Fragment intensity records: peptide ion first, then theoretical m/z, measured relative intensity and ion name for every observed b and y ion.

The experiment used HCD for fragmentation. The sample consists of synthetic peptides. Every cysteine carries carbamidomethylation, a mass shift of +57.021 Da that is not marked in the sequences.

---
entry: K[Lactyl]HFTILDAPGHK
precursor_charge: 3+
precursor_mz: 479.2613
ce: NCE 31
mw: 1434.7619
mz: [147.113,219.627,255.145,284.172,293.653,312.659,338.182,341.193,350.195,369.201,406.737,425.743,438.246,464.250,476.267,485.251,499.769,509.283,548.295,549.801,576.806,586.298,618.330,624.310,645.336,699.382,737.394,812.466,850.478,927.493,951.526,998.531,1095.583,1098.594,1152.605]
intensity: [126,215,136,196,91,36,376,146,50,91,32,7,999,42,12,185,2,368,1,5,5,593,41,895,10,606,321,80,19,158,7,23,1,1,2]
ion: ["y1","y4++","y5++","y2","b4++","y6++","b2","y3","b5++","y7++","b6++","y8++","y4","b7++","y9++","b3","b8++","y5","b9++","y10++","b10++","b4","y11++","y6","b11++","b5","y7","b6","y8","b7","y9","b8","b9","y10","b10"]

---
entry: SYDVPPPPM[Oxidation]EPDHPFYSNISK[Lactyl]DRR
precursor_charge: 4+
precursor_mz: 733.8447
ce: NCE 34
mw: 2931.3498
mz: [166.114,175.119,251.103,331.220,366.130,465.198,480.765,485.584,531.271,562.251,601.964,605.812,679.347,693.990,726.341,727.873,733.395,758.692,791.043,796.402,823.394,902.442,966.964,1089.008,1137.534,1186.060,1591.798]
intensity: [92,179,292,162,999,38,10,90,42,19,39,40,56,14,128,252,67,500,227,377,253,161,36,87,127,33,30]
ion: ["y2++","y1","b2","y2","b3","b4","y7++","y11+++","y12+++","b5","y14+++","y9++","y10++","y16+++","y17+++","y11++","y5","y18+++","y19+++","y12++","y20+++","y14++","y15++","y17++","y18++","y19++","y12"]

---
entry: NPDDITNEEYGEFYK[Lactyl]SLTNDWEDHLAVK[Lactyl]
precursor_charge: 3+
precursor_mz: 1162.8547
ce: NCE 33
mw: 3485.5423
mz: [110.071,212.103,327.130,442.157,555.241,656.289,899.374,1028.417]
intensity: [144,360,203,999,323,157,123,240]
ion: ["y1++","b2","b3","b4","b5","b6","b8","b9"]

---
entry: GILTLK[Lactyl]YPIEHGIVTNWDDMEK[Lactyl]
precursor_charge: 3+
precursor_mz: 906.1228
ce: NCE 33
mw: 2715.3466
mz: [110.071,171.113,284.197,348.177,385.245,479.217,594.244,758.840,823.362,895.350,928.430,1009.962,1110.020,1166.562,1209.509,1217.086,1273.628,1322.593,1379.615,1516.674,1855.853]
intensity: [168,761,351,173,271,208,141,199,96,112,999,337,397,168,319,210,106,112,384,269,131]
ion: ["y1++","b2","b3","y2","b4","y3","y4","y12++","y13++","y6","y15++","y16++","y17++","y18++","y9","y19++","y20++","y10","y11","y12","y15"]

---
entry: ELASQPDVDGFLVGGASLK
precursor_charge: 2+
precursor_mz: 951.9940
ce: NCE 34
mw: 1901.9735
mz: [147.113,243.134,260.197,314.171,347.229,401.203,418.266,475.287,529.262,532.309,631.377,687.867,744.461,891.530,948.551,1063.578,1162.647,1277.674,1374.726,1502.785,1589.817,1660.854]
intensity: [82,307,42,151,52,49,32,65,46,405,202,68,162,45,311,221,133,70,999,18,33,27]
ion: ["y1","b2","y2","b3","y3","b4","y4","y5","b5","y6","y7","y14++","y8","y9","y10","y11","y12","y13","y14","y15","y16","y17"]

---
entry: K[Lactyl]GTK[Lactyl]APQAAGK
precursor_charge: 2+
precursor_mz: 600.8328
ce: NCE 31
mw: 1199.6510
mz: [147.113,204.134,258.145,275.171,346.208,359.193,364.203,421.740,428.232,463.751,472.264,474.267,500.775,559.309,571.320,630.346,642.357,727.398,842.473,855.457,926.494,943.521,997.531,1000.542,1054.553]
intensity: [130,462,418,242,295,372,3,22,68,118,122,43,21,106,999,157,555,6,250,40,76,283,100,249,8]
ion: ["y1","y2","b2","y3","y4","b3","b6++","y8++","b7++","b8++","y9++","y5","y10++","b4","y6","b5","y7","b6","y8","b7","b8","y9","b9","y10","b10"]

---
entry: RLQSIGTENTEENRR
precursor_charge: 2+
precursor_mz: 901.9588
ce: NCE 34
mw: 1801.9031
mz: [175.119,331.220,445.263,485.283,574.306,814.903,823.908,918.439,1229.612,1358.655,1472.698,1628.799]
intensity: [999,47,65,18,35,161,716,35,73,92,63,265]
ion: ["y1","y2","y3","b4","y4","b14++","y14++","y7","b11","b12","b13","b14"]

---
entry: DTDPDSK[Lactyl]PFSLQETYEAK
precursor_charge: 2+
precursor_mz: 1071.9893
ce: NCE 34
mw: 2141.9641
mz: [147.113,217.082,218.150,332.109,347.193,429.162,510.256,611.304,631.221,656.825,740.346,831.337,868.405,906.439,981.489,1068.521,1215.589,1312.642,1512.758,1599.790]
intensity: [76,40,100,66,77,22,92,151,45,24,115,149,118,20,86,180,64,999,38,43]
ion: ["y1","b2","y2","b3","y3","b4","y4","y5","b6","y11++","y6","b7","y7","y15++","y8","y9","y10","y11","y12","y13"]

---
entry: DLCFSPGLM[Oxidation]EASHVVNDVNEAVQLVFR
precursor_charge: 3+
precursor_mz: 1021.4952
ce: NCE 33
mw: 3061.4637
mz: [175.119,229.118,322.187,421.256,534.340,662.398,761.467,832.504,961.547,1075.589,1174.658,1220.618,1289.685,1403.728,1502.796,1601.865,1738.923,1825.956,1896.993]
intensity: [999,873,292,199,311,431,391,430,182,688,446,423,265,613,818,185,172,299,142]
ion: ["y1","b2","y2","y3","y4","y5","y6","y7","y8","y9","y10","y22++","y11","y12","y13","y14","y15","y16","y17"]